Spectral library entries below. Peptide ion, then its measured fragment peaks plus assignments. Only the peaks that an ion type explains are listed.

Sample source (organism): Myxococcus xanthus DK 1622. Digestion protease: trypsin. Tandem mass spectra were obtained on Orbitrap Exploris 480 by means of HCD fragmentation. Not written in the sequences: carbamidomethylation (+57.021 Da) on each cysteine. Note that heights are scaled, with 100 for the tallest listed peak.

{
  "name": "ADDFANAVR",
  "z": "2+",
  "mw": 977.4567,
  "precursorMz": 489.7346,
  "mz_values": [257.125,257.161,274.188,284.087,302.098,334.140,339.192,345.225,442.242,459.268,480.730,530.305,677.374,775.379,792.400,907.429],
  "intensity_values": [6,6,13,4,50,4,4,13,7,45,6,100,57,7,63,20],
  "annotation": ["internal-ANA","y2-NH3","y2","b3-H2O","b3","internal-DFA","y6 2+","y3","y4-NH3","y4","precursor-H2O 2+","y5","y6","y7-NH3","y7","y8"]
}
Confidence in the match: 0.99

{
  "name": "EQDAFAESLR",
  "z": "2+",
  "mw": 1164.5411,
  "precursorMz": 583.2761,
  "mz_values": [258.106,271.174,288.200,355.125,361.694,375.237,426.163,504.278,509.747,557.307,573.225,574.281,575.315,704.371,722.383,793.423,890.435,908.447,1019.460,1036.492],
  "intensity_values": [8,5,7,88,4,24,38,34,5,24,9,16,100,12,94,56,7,85,7,7],
  "annotation": ["b2","y2-NH3","y2","b3-H2O","y6 2+","y3","b4-H2O","y4","y9-H2O 2+","y5-H2O","b5-H2O","precursor-H2O 2+","y5","y6-H2O","y6","y7","y8-H2O","y8","y9-NH3","y9"]
}
Confidence in the match: 0.99